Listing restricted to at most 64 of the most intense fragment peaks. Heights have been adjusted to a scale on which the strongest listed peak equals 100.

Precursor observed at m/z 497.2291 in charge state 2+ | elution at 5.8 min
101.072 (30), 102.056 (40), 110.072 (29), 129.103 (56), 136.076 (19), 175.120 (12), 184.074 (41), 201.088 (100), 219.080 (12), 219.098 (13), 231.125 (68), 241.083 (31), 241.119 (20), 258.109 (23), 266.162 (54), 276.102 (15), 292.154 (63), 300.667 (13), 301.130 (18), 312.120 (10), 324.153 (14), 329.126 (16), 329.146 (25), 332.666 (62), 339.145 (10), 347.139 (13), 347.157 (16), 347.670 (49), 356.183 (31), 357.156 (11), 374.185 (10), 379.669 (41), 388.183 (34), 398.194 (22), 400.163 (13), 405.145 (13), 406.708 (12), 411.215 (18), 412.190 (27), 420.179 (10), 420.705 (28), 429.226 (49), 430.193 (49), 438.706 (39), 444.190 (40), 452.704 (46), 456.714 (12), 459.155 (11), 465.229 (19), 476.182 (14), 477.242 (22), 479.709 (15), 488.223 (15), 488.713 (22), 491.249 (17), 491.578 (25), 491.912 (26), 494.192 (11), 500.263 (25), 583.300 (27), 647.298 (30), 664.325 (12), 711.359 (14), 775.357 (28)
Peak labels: y2 at 219.098 | y3 at 347.157 | y4 at 494.192 | b2 at 266.162 | b3 at 429.226 | b4 at 500.263 | b5 at 647.298 | b5²⁺ at 324.153 | b6 at 775.357 | b6²⁺ at 388.183 | b7²⁺ at 452.704 | y2-H2O at 201.088 | y3-H2O at 329.146 | y4-CH4SO at 430.193 | y4-H2O at 476.182 | b3-H2O at 411.215 | b5-CH4SO at 583.300 | b6-CH4SO at 711.359 | b6-NH3²⁺ at 379.669 | b7-NH3²⁺ at 444.190 | precursor-CH4SO²⁺ at 465.229 | precursor-H2O²⁺ at 488.223 | precursor-NH3²⁺ at 488.713 | int AM[+15.9949]Q at 347.139 | int M[+15.9949]QE at 405.145 | immonium Q at 101.072 | immonium E at 102.056 | immonium H at 110.072 | immonium Y at 136.076
Sequence: KHYAM[+15.9949]QEA
P(correct): 99%
PTMs: oxidation on M5
Elemental formula: C42H64N12O14S
Calculated monoisotopic mass: 992.4386 Da
Matched intensity: 50%
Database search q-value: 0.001
Organism: Mus musculus
Neutral mass: 992.444 Da

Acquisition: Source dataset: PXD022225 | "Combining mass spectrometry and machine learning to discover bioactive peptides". Sample origin: Mus musculus. Heat-stabilized tissue extracted with 0.5% acetic acid or 6 M urea, 10 kDa MWCO filtration, C8 StageTips, no reduction/alkylation; nano-LC C18 160 min gradient on Q Exactive/QE HF, top6 HCD DDA. Experimental condition: material: brain; strain: C57BL/KS; genotype: Lepr db/+; health: lean control; time: age 15 weeks. The spectra come from peptides that were not subjected to protease digestion. Ions fragmented via HCD.